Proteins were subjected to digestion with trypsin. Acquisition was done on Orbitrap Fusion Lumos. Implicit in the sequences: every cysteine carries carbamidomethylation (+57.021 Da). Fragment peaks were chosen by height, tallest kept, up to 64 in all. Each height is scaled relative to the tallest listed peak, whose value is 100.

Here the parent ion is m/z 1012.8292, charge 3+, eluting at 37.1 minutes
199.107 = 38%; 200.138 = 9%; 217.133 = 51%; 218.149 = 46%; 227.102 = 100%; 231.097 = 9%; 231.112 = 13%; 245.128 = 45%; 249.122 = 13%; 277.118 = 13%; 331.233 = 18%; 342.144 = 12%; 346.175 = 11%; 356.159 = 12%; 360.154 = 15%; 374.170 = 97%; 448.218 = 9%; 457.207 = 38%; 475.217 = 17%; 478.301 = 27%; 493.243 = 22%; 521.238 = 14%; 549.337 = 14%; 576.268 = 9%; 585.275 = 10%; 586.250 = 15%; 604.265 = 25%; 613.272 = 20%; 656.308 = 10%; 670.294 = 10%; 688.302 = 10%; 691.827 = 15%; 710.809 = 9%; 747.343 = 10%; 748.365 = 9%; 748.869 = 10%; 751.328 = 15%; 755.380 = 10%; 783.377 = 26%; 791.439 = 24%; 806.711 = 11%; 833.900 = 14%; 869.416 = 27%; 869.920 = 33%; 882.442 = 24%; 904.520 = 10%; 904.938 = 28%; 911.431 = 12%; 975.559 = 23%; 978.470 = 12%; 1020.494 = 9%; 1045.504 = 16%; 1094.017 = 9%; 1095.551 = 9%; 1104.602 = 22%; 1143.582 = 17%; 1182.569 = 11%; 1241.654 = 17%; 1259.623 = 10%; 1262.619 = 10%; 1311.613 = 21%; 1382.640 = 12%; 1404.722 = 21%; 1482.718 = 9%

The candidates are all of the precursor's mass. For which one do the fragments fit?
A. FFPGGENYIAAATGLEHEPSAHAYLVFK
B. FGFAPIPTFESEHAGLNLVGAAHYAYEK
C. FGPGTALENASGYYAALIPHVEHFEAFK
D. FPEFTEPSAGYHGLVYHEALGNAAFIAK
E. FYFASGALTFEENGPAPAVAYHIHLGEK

Pick D, FPEFTEPSAGYHGLVYHEALGNAAFIAK. In terms of matched b and y ions, the counts are 0 for A, 1 for B, 1 for C, 16 for D and 0 for E.

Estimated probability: 99%
Explained peaks:
* 218.15 = y2
* 331.23 = y3
* 478.30 = y4
* 549.34 = y5
* 791.44 = y8
* 904.52 = y9
* 975.56 = y10
* 1104.60 = y11
* 1241.65 = y12
* 1404.72 = y13
* 1143.58 = y22^2
* 245.13 = b2
* 374.17 = b3
* 521.24 = b4
* 751.33 = b6
* 710.81 = b13^2
* 200.14 = y2-18
* 356.16 = b3-18
* 217.13 = a2
* 346.18 = a3
* 493.24 = a4
* 199.11 = int. PE-28
* 227.10 = int. PE
* 231.10 = int. TE
* 231.11 = int. FT-18
* 249.12 = int. FT
* 277.12 = int. EF
* 475.22 = int. PEFT
* 613.27 = int. PSAGYH